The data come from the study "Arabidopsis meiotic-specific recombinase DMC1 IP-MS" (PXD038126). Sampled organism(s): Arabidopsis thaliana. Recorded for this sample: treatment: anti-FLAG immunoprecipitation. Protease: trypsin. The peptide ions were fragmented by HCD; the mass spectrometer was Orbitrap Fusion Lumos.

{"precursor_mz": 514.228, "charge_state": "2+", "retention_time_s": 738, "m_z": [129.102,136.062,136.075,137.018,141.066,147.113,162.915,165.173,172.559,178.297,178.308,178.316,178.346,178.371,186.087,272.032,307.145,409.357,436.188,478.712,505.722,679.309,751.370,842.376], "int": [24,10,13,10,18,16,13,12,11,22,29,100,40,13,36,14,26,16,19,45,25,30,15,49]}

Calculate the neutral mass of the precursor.
1026.441 Da, found by subtracting 1.00728 from the m/z and multiplying the difference by 2.

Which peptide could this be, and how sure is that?
ANYDKEC[+57.0215]K (confidence 99%)

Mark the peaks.
147.113 y1
307.145 y2
436.188 y3
679.309 y5
842.376 y6
478.712 y7++
186.087 b2
129.102 y1-H2O
505.722 p-NH3++
136.075 imm. Y